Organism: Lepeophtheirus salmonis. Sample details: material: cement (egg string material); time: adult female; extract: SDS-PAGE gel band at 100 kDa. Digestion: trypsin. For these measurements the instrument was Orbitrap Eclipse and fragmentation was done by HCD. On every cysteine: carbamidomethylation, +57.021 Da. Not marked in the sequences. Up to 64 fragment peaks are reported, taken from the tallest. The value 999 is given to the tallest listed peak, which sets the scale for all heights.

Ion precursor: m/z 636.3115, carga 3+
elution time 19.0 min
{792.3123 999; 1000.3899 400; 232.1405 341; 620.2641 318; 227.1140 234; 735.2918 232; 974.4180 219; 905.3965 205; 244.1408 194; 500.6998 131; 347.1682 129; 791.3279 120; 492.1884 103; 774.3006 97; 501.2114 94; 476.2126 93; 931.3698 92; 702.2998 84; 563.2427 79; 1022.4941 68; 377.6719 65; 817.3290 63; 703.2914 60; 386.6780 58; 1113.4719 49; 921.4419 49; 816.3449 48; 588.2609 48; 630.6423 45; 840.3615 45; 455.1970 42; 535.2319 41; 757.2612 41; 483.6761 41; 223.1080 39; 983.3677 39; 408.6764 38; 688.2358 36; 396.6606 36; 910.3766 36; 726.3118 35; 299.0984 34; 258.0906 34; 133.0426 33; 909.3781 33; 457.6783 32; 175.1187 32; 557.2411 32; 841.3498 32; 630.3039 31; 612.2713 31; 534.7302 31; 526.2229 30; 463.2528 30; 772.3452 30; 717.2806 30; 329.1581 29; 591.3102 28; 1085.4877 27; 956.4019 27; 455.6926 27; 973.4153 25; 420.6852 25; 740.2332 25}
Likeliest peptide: EHRPHDITGCIQSQTK
Confidence: 0.90
Mass error: +0.6 ppm | Intensity explained: 8% | Cleavages seen: 6 of 15 | Observed mass: 1905.913 Da | Order taken from the database: E1-H5, G9-I11, S13-K16
Ion assignments:
{792.3123 999 n/a; 1000.3899 400 n/a; 232.1405 341 n/a; 620.2641 318 n/a; 227.1140 234 n/a; 735.2918 232 n/a; 974.4180 219 n/a; 905.3965 205 n/a; 244.1408 194 n/a; 500.6998 131 n/a; 347.1682 129 n/a; 791.3279 120 n/a; 492.1884 103 n/a; 774.3006 97 n/a; 501.2114 94 n/a; 476.2126 93 n/a; 931.3698 92 n/a; 702.2998 84 n/a; 563.2427 79 n/a; 1022.4941 68 y(9); 377.6719 65 b(6)-H2O^2; 817.3290 63 n/a; 703.2914 60 n/a; 386.6780 58 b(6)^2; 1113.4719 49 n/a; 921.4419 49 y(8); 816.3449 48 n/a; 588.2609 48 n/a; 630.6423 45 p-NH3^3; 840.3615 45 n/a; 455.1970 42 n/a; 535.2319 41 n/a; 757.2612 41 n/a; 483.6761 41 n/a; 223.1080 39 n/a; 983.3677 39 n/a; 408.6764 38 n/a; 688.2358 36 n/a; 396.6606 36 n/a; 910.3766 36 n/a; 726.3118 35 n/a; 299.0984 34 n/a; 258.0906 34 n/a; 133.0426 33 immonium C(cam); 909.3781 33 n/a; 457.6783 32 n/a; 175.1187 32 n/a; 557.2411 32 n/a; 841.3498 32 n/a; 630.3039 31 p-H2O^3; 612.2713 31 n/a; 534.7302 31 n/a; 526.2229 30 n/a; 463.2528 30 y(4); 772.3452 30 b(6); 717.2806 30 n/a; 329.1581 29 b(5)^2; 591.3102 28 y(5); 1085.4877 27 n/a; 956.4019 27 n/a; 455.6926 27 n/a; 973.4153 25 n/a; 420.6852 25 n/a; 740.2332 25 n/a}